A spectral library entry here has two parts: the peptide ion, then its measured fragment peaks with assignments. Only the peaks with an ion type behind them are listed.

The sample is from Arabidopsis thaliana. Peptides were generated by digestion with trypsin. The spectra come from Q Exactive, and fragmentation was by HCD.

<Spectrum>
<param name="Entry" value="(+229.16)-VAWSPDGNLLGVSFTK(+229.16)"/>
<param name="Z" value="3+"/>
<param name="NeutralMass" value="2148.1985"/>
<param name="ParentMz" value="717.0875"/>
<mz>120.082 213.090 230.174 270.113 329.246 376.282 384.158 400.284 477.331 586.360 624.404 625.399 655.395 673.400 711.436 867.520 868.530 885.486 942.514 943.517 1056.550</mz>
<rel>0.36 0.23 1.00 0.09 0.16 0.89 0.29 0.21 0.42 0.37 0.34 0.15 0.08 0.77 0.71 0.35 0.35 0.16 0.14 0.15 0.40</rel>
<ann>"imm F" "internal PD" "intact tag" "internal PDG" "b1" "y1" "internal PDGN" "b2" "y2" "b3" "y3" "y3 isotope" "b4-H2O" "b4" "y4" "y6" "y6 isotope" "b6" "b7" "b7 isotope" "b8"</ann>
</Spectrum>
Assignment confidence: 99%

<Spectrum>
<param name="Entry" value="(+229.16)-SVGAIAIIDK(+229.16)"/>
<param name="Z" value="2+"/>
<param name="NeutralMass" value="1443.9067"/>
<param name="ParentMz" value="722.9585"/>
<mz>230.169 289.205 317.201 376.274 388.275 473.293 491.300 516.336 544.331 586.380 604.388 629.417 657.412 713.936 717.472 728.446 788.503 841.528 901.595 954.602 1029.626 1069.646</mz>
<rel>1.00 0.03 0.12 0.44 0.04 0.05 0.07 0.04 0.14 0.03 0.08 0.03 0.13 0.03 0.05 0.18 0.08 0.12 0.03 0.03 0.03 0.07</rel>
<ann>"intact tag" "a1" "b1" "y1" "a2" "b3" "y2" "a4" "b4" "y3-H2O" "y3" "a5" "b5" "parent-H2O 2+" "y4" "b6" "y5" "b7" "y6" "b8" "y8" "b9"</ann>
</Spectrum>
Assignment confidence: 99%

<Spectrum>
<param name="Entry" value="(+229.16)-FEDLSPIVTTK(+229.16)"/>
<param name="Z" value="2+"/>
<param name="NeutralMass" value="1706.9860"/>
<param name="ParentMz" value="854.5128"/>
<mz>120.083 230.174 349.251 376.281 377.244 477.329 506.292 578.380 621.320 677.460 734.402 803.429 821.439 887.590 974.626 1031.589 1087.721</mz>
<rel>0.11 1.00 0.12 0.29 0.12 0.19 0.13 0.27 0.68 0.16 0.19 0.04 0.16 0.20 0.06 0.05 0.04</rel>
<ann>"imm F" "intact tag" "a1" "y1" "b1" "y2" "b2" "y3" "b3" "y4" "b4" "b5-H2O" "b5" "y6" "y7" "b7" "y8"</ann>
</Spectrum>
Assignment confidence: 99%